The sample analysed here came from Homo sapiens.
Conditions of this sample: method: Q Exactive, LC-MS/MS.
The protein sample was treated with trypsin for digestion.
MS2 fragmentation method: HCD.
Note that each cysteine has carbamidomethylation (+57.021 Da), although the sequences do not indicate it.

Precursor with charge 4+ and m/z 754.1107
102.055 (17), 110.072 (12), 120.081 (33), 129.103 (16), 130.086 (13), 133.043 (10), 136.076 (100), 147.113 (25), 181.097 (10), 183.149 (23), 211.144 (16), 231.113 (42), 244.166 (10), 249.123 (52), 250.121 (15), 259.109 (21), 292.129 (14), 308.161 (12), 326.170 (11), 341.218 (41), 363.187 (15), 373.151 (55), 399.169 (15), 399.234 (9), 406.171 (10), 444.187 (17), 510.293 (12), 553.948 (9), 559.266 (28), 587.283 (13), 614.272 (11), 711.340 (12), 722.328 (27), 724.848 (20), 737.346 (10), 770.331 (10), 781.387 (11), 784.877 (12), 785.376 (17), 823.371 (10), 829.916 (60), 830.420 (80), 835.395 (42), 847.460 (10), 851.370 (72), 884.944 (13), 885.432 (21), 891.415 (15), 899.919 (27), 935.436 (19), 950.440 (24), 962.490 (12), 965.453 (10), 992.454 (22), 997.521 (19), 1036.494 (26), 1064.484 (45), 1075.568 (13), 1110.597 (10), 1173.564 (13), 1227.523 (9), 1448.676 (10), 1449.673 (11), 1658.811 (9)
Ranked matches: {"RIECYEVNYQPLDEELDSHLSYIK": "confident"}
Formula: C133H201N33O45S; Theoretical neutral mass: 3012.4175 Da; Precursor mass error: -1.3 ppm; Intensity explained: 59%; Protein: 6-phosphofructo-2-kinase/fructose-2,6-bisphosphatase 1 (PFKFB1, P16118); Position in protein: 196-219; Order not fixed by the main ion series: R1-E3, D13-E15, S18-L20, S21-I23
Labelled peaks:
ion	m/z
y1	147.113
y4	510.293
y7	847.460
y8	962.490
y9	1075.568
y12	1448.676
y12^2+	724.848
y13^2+	781.387
y14	1658.811
y14^2+	829.916
b3	399.234
b4	559.266
b5	722.328
b6	851.370
b7	950.440
b8	1064.484
b9	1227.523
b9^2+	614.272
b20^3+	835.395
y1-18	129.103
y1-17	130.086
y15-18^2+	884.944
y15-17^2+	885.432
a6	823.371
int. PL-28	183.149
int. PL	211.144
int. YQ	292.129
int. PLD	326.170
int. NYQ	406.171
imm. E	102.055
imm. H	110.072
imm. C(cam)	133.043
imm. Y	136.076
y14^2+ isotope	830.420
y12 isotope	1449.673